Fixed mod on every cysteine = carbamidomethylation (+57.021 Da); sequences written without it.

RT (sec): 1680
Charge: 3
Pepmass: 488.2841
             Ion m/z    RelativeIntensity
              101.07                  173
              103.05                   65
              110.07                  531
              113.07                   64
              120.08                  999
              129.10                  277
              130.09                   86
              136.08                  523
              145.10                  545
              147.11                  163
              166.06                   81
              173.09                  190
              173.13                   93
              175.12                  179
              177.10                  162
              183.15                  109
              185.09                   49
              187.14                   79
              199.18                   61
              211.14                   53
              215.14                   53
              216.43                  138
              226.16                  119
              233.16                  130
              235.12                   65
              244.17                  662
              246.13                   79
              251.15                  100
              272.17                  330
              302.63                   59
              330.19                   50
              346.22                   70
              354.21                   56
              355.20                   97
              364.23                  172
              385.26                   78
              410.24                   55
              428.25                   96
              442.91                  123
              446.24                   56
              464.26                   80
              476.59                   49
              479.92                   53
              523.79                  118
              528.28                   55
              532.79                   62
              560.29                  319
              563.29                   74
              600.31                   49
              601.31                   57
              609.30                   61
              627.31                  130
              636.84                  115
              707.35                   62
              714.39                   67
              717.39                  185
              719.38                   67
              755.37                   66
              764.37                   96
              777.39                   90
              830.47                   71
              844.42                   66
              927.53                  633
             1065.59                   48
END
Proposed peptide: TALIHPLSSGTPLR
Confidence in the match: very high
Modified residues: none; Molecular formula: C65H111N19O19; Precursor error: +0.1 ppm; Intensity explained: 28%; Cleavages seen: 7 of 13; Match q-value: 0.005; Observed mass: 1461.830 Da; Order taken from the database: T1-A2, S8-T11, P12-L13
Fragment ions: 927.53 -> y9, 145.10 -> a2, 110.07 -> immonium H, 173.09 -> b2, 717.39 -> y7, 175.12 -> y1, 364.23 -> internal LIH, 523.79 -> y10-H2O^2+, 385.26 -> y3, 830.47 -> y8, 532.79 -> y10^2+

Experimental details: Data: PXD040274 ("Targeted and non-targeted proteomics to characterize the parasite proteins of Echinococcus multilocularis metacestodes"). organism=Echinococcus multilocularis. Conditions of this sample: material: metacestode vesicle tissue; method: nanoLC C18, Q Exactive, data-dependent label-free. Proteins were digested with trypsin. The method of fragmentation was HCD.